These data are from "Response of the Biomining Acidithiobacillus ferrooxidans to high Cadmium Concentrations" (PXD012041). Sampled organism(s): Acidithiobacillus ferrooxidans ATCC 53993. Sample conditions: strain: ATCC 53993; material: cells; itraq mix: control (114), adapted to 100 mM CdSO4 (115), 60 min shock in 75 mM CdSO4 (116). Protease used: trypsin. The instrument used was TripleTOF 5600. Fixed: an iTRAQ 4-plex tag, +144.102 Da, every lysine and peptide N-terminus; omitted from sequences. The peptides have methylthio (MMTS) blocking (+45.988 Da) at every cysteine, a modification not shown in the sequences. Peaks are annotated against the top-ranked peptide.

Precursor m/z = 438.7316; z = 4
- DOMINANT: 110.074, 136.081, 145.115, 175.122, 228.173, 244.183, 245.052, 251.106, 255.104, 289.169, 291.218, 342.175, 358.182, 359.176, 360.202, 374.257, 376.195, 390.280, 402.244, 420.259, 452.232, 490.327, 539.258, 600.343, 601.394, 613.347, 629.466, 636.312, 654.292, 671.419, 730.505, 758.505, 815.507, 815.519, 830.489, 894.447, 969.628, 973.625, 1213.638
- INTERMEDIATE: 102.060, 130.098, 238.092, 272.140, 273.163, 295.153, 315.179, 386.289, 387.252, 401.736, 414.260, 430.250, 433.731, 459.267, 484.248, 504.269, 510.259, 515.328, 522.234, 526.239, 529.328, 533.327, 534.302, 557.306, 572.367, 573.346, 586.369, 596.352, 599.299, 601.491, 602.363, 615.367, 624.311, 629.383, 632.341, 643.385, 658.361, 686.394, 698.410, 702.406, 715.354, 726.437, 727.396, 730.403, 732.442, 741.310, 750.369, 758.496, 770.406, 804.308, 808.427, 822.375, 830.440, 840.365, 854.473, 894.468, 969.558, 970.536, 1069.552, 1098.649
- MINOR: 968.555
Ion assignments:
- 175.122: y1 +R
- 289.169: y2 +N
- 376.195: y3 +S
- 539.258: y4 +Y
- 654.292: y5 +D
- 840.365: y7 +GE
- 244.183: b1 +V
- 629.466: b3 +LK
- 758.505: b4 +E
- 815.519: b5 +G
- 1098.649: b8 +PGE
- 272.140: y2-NH3
- 358.182: y3-H2O
- 359.176: y3-NH3
- 522.234: y4-NH3
Peptide: VLKEGPGEDYSNR
Est. probability: 99%
Chemical formula: C70[13C]6H122N20[15N]2O25
Theoretical neutral mass: 1750.9093 Da
Bond coverage: 10 of 12
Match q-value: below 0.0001
Source protein: Chaperone protein HtpG (htpG, B5EQZ5)
Location: 382-394
Taxon: Acidithiobacillus ferrooxidans
Observed mass: 1750.897 Da
Order not fixed by the main ion series: L2-K3, G7-E8